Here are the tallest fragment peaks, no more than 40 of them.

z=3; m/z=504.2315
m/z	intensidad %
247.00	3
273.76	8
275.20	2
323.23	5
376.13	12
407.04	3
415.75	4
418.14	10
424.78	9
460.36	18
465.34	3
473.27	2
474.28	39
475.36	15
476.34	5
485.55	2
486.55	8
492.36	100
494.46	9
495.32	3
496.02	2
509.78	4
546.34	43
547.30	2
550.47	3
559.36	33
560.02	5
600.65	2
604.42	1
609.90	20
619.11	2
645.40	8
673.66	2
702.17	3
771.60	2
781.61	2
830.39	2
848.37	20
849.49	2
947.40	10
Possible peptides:
1. EYTGHYDVADNVK | very strong
Modified residues: none
Elemental formula: C66H95N17O24
Error: -0.6 ppm
Cleavages seen: 4 of 12
Precursor neutral mass: 1509.673 Da
Order not fixed by the main ion series: E1-Y2, G4-D7, A9-K13
Annotated peaks: 273.76 = y5 2+ | 275.20 = b2-H2O | 323.23 = y6 2+ | 376.13 = b6 2+ or b3-H2O | 407.04 = y11 3+ | 424.78 = b7-H2O 2+ | 474.28 = b8-H2O 2+ | 509.78 = b9-H2O 2+ | 546.34 = y5 | 547.30 = y5 M+1 | 550.47 = y10-H2O 2+ | 559.36 = y10 2+ | 609.90 = y11 2+ | 645.40 = y6 | 848.37 = b7-H2O | 849.49 = b7-H2O M+1 | 947.40 = b8-H2O

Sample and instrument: Organisms in this study: Bathymodiolus thermophilus and Bathymodiolus azoricus. Experimental condition: material: gill tissue. Cleaved with trypsin. The fragment scans are low resolution (about ±0.5 m/z).